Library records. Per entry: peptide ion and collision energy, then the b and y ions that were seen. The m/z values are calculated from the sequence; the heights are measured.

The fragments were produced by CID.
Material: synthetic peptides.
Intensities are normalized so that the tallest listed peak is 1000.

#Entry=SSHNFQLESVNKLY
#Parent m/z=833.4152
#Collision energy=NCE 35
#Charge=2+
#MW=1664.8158
> [312.130,10] b(3)
> [423.260,20] y(3)
> [426.173,30] b(4)
> [472.217,10] b(8)^2
> [537.303,40] y(4)
> [547.298,10] y(9)^2
> [573.242,60] b(5)
> [622.289,20] b(11)^2
> [636.372,20] y(5)
> [677.854,60] y(11)^2
> [686.336,190] b(12)^2
> [701.300,70] b(6)
> [723.404,110] y(6)
> [742.878,1000] b(13)^2
> [746.383,200] y(12)^2
> [789.899,30] y(13)^2
> [814.384,80] b(7)
> [852.446,40] y(7)
> [943.427,180] b(8)
> [965.530,60] y(8)
> [1030.459,60] b(9)
> [1093.589,50] y(9)
> [1129.527,90] b(10)
> [1240.657,40] y(10)
> [1243.570,90] b(11)
> [1354.700,80] y(11)
> [1371.665,20] b(12)
END

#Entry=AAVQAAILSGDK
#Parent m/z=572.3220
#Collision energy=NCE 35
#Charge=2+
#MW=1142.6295
> [242.150,160] b(3)
> [262.140,30] y(2)
> [319.161,280] y(3)
> [370.208,240] b(4)
> [406.193,860] y(4)
> [441.246,340] b(5)
> [451.751,230] y(9)^2
> [501.285,940] y(10)^2
> [512.283,270] b(6)
> [519.277,490] y(5)
> [536.803,40] y(11)^2
> [625.367,380] b(7)
> [632.361,510] y(6)
> [703.398,930] y(7)
> [738.451,540] b(8)
> [774.436,1000] y(8)
> [825.483,270] b(9)
> [882.504,20] b(10)
> [902.494,710] y(9)
> [997.531,110] b(11)
> [1001.563,120] y(10)
END

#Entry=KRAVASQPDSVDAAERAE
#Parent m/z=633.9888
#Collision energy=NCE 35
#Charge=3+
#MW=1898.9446
> [219.098,10] y(2)
> [285.203,10] b(2)
> [371.222,110] b(7)^2
> [375.199,100] y(3)
> [381.175,30] y(7)^2
> [419.748,30] b(8)^2
> [455.309,50] b(4)
> [477.262,350] b(9)^2
> [504.241,240] y(4)
> [520.778,130] b(10)^2
> [526.346,80] b(5)
> [570.312,580] b(11)^2
> [575.278,370] y(5)
> [580.265,590] y(11)^2
> [613.378,70] b(6)
> [627.826,30] b(12)^2
> [646.315,420] y(6)
> [663.344,270] b(13)^2
> [698.863,120] b(14)^2
> [723.329,40] y(14)^2
> [741.437,740] b(7)
> [761.342,1000] y(7)
> [763.384,120] b(15)^2
> [841.434,130] b(16)^2
> [860.411,180] y(8)
> [876.953,170] b(17)^2
> [886.432,40] y(17)^2
> [947.443,290] y(9)
> [953.516,40] b(9)
> [1040.548,20] b(10)
> [1062.470,50] y(10)
> [1159.523,220] y(11)
END

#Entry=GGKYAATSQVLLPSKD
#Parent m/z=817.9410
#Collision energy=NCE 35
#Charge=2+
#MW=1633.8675
> [262.140,30] y(2)
> [349.172,40] y(3)
> [406.208,30] b(4)
> [446.225,630] y(4)
> [477.246,70] b(5)
> [544.303,20] y(10)^2
> [548.283,70] b(6)
> [559.309,250] y(5)
> [649.330,50] b(7)
> [672.393,80] y(6)
> [687.375,20] b(14)^2
> [736.362,30] b(8)
> [751.422,140] b(15)^2
> [760.920,150] y(14)^2
> [771.461,30] y(7)
> [789.430,50] y(15)^2
> [864.421,40] b(9)
> [899.520,30] y(8)
> [963.489,80] b(10)
> [986.552,80] y(9)
> [1076.573,240] b(11)
> [1087.599,110] y(10)
> [1158.636,120] y(11)
> [1189.658,1000] b(12)
> [1229.674,120] y(12)
> [1286.710,30] b(13)
> [1373.742,20] b(14)
> [1392.737,60] y(13)
END

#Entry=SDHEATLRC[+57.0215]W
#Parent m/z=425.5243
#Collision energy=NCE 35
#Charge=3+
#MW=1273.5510
> [203.066,49] b(2)
> [205.097,195] y(1)
> [261.118,49] y(3)^2
> [270.606,98] b(5)^2
> [317.660,342] y(4)^2
> [321.130,244] b(6)^2
> [340.125,49] b(3)
> [365.128,195] y(2)
> [368.184,659] y(5)^2
> [377.672,171] b(7)^2
> [403.703,561] y(6)^2
> [455.723,585] b(8)^2
> [469.168,463] b(4)
> [521.229,1000] y(3)
> [535.738,902] b(9)^2
> [536.753,415] y(8)^2
> [540.205,244] b(5)
> [594.267,24] y(9)^2
> [634.313,561] y(4)
> [641.253,244] b(6)
> [735.361,73] y(5)
END

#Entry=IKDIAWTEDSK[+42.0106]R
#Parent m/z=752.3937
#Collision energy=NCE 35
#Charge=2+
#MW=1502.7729
> [242.186,50] b(2)
> [345.224,60] y(2)
> [357.213,140] b(3)
> [364.211,10] b(6)^2
> [389.190,10] y(6)^2
> [414.734,20] b(7)^2
> [432.257,230] y(3)
> [470.297,90] b(4)
> [517.749,20] y(8)^2
> [536.769,60] b(9)^2
> [541.334,230] b(5)
> [547.283,180] y(4)
> [574.291,60] y(9)^2
> [580.285,20] b(10)^2
> [631.804,30] y(10)^2
> [665.338,30] b(11)^2
> [676.326,260] y(5)
> [695.852,280] y(11)^2
> [727.414,370] b(6)
> [777.374,750] y(6)
> [828.461,120] b(7)
> [957.504,110] b(8)
> [963.453,1000] y(7)
> [1034.490,820] y(8)
> [1072.531,190] b(9)
> [1147.574,240] y(9)
> [1159.563,30] b(10)
> [1262.601,610] y(10)
> [1329.668,50] b(11)
END

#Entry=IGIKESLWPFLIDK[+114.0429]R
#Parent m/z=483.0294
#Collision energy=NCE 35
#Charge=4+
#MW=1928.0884
> [175.119,20] y(1)
> [209.132,40] y(2)^2
> [215.794,20] y(4)^3
> [266.646,30] y(3)^2
> [284.197,10] b(3)
> [323.188,110] y(4)^2
> [334.863,230] y(7)^3
> [371.229,30] b(7)^2
> [379.730,30] y(5)^2
> [396.889,100] y(8)^3
> [412.292,10] b(4)
> [417.257,140] y(2)
> [434.584,20] y(9)^3
> [453.264,40] y(6)^2
> [463.594,40] y(10)^3
> [464.269,580] b(8)^2
> [501.790,1000] y(7)^2
> [512.795,90] b(9)^2
> [532.284,240] y(3)
> [549.307,30] y(12)^3
> [585.666,10] b(14)^3
> [586.329,250] b(10)^2
> [587.002,150] y(13)^3
> [594.830,280] y(8)^2
> [606.009,460] y(14)^3
> [628.366,80] b(6)
> [642.871,160] b(11)^2
> [645.368,160] y(4)
> [741.451,160] b(7)
> [756.927,40] b(13)^2
> [758.452,70] y(5)
> [759.409,30] y(11)^2
> [927.530,70] b(8)
END

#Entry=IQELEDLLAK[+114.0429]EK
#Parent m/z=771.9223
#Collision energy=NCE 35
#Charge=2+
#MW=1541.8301
> [242.150,170] b(2)
> [276.155,100] y(2)
> [371.193,310] b(3)
> [408.253,10] y(6)^2
> [484.277,170] b(4)
> [518.293,630] y(3)
> [530.288,50] y(8)^2
> [589.330,1000] y(4)
> [613.319,130] b(5)
> [634.348,50] b(10)^2
> [651.351,300] y(10)^2
> [698.870,210] b(11)^2
> [702.414,690] y(5)
> [715.380,760] y(11)^2
> [728.346,320] b(6)
> [815.499,320] y(6)
> [841.430,260] b(7)
> [930.525,470] y(7)
> [954.514,300] b(8)
> [1025.551,280] b(9)
> [1059.568,570] y(8)
> [1172.652,350] y(9)
> [1267.689,180] b(10)
> [1301.695,590] y(10)
> [1396.732,150] b(11)
END

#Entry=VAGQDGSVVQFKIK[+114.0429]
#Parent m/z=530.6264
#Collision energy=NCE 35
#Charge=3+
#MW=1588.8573
> [171.113,70] b(2)
> [187.624,30] y(2)^2
> [228.134,90] b(3)
> [251.671,10] y(3)^2
> [261.156,160] y(1)
> [325.205,60] y(4)^2
> [356.193,80] b(4)
> [374.240,110] y(2)
> [389.235,180] y(5)^2
> [438.769,320] y(6)^2
> [471.220,90] b(5)
> [488.303,110] y(7)^2
> [502.335,400] y(3)
> [560.330,80] y(9)^2
> [608.820,60] b(12)^2
> [615.273,140] b(7)
> [617.843,110] y(10)^2
> [649.403,560] y(4)
> [665.362,310] b(13)^2
> [681.872,140] y(11)^2
> [710.383,1000] y(12)^2
> [714.342,520] b(8)
> [745.902,170] y(13)^2
> [777.462,410] y(5)
> [813.410,130] b(9)
> [876.530,50] y(6)
> [941.469,60] b(10)
> [975.599,10] y(7)
> [1088.537,10] b(11)
END

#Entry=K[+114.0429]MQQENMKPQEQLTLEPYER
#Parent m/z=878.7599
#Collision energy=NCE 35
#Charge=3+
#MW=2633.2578
> [374.186,170] b(2)
> [437.198,10] b(6)^2
> [454.230,20] y(7)^2
> [467.225,40] y(3)
> [502.244,170] b(3)
> [564.278,1000] y(4)
> [566.766,50] b(8)^2
> [615.292,40] b(9)^2
> [630.303,90] b(4)
> [679.321,90] b(10)^2
> [693.320,520] y(5)
> [703.352,20] y(11)^2
> [743.842,200] b(11)^2
> [751.878,540] y(12)^2
> [759.345,200] b(5)
> [806.404,430] y(6)
> [807.872,370] b(12)^2
> [815.925,490] y(13)^2
> [864.414,260] b(13)^2
> [907.452,900] y(7)
> [914.938,180] b(14)^2
> [938.467,440] y(15)^2
> [971.480,310] b(15)^2
> [1002.988,340] y(16)^2
> [1004.429,440] b(7)
> [1020.536,360] y(8)
> [1036.001,490] b(16)^2
> [1067.018,250] y(17)^2
> [1084.527,20] b(17)^2
> [1131.047,700] y(18)^2
> [1132.524,610] b(8)
> [1148.595,180] y(9)
> [1166.059,20] b(18)^2
> [1196.567,180] y(19)^2
> [1229.577,10] b(9)
> [1230.580,90] b(19)^2
> [1277.637,110] y(10)
> [1357.635,20] b(10)
> [1405.696,20] y(11)
> [1486.678,40] b(11)
> [1502.749,280] y(12)
END

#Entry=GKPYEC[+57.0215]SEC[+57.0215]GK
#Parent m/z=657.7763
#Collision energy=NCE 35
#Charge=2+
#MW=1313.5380
> [186.124,20] b(2)
> [204.134,20] y(2)
> [364.165,50] y(3)
> [493.208,10] y(4)
> [556.213,30] b(9)^2
> [565.218,1000] y(9)^2
> [575.282,40] b(5)
> [580.240,40] y(5)
> [584.724,10] b(10)^2
> [629.266,20] y(10)^2
> [735.313,10] b(6)
> [740.270,80] y(6)
> [822.345,10] b(7)
> [869.313,100] y(7)
> [951.388,40] b(8)
> [1032.376,40] y(8)
> [1111.418,20] b(9)
> [1129.429,620] y(9)
> [1168.440,10] b(10)
END